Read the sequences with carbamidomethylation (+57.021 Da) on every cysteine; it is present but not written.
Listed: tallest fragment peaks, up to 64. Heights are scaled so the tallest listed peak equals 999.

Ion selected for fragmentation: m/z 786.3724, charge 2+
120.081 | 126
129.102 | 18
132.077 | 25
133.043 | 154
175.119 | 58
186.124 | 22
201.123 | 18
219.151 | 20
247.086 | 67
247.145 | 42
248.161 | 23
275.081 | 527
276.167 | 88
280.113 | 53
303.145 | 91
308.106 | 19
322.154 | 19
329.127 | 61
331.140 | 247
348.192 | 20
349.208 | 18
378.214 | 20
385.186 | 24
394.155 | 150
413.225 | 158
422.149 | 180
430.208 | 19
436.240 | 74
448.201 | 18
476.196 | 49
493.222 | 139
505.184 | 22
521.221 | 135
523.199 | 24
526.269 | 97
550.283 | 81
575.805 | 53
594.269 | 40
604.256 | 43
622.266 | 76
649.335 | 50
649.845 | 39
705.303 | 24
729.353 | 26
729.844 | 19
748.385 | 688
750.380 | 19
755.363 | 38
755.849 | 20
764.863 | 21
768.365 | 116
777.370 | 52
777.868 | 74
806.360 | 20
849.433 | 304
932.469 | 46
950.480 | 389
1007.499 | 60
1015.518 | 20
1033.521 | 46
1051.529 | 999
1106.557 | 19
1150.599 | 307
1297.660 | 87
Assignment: GGCFVTTTPTHHTR (confidence 0.99)
Calculated mass: 1570.7311 Da
Matched intensity: 82%
Backbone bonds with an ion: 11 of 13
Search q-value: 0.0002
Measured neutral mass: 1570.730 Da
Order not fixed by the main ion series: P9-T10
Peak identities: y1 +R 175.119, y2 +T 276.167, y3 +H 413.225, y4 +H 550.283, y6 +PT 748.385, y7 +T 849.433, y8 +T 950.480, y9 +T 1051.529, y9 2+ 526.269, y10 +V 1150.599, y10 2+ 575.805, y11 +F 1297.660, y11 2+ 649.335, y12 2+ +C 729.353, b3 +GGC 275.081, b4 +F 422.149, b5 +V 521.221, b6 +T 622.266, y8-H2O 932.469, y9-H2O 1033.521, b6-H2O 604.256, b7-H2O 705.303, a3 247.086, a4 394.155, a5 493.222, a6 594.269, p-H2O 2+ 777.370, internal VT 201.123, internal FV-CO 219.151, internal FV 247.145, internal CF-CO 280.113, internal CF 308.106, internal FVT 348.192, F immonium 120.081, C(cam) immonium 133.043, p-H2O 2+ isotope 777.868

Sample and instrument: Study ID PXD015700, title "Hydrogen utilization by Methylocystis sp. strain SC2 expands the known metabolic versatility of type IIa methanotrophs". Biological source: Methylocystis hydrogenophila. Sample conditions: strain: SC2; material: cells. The proteins were cleaved with trypsin. Instrument: Q Exactive.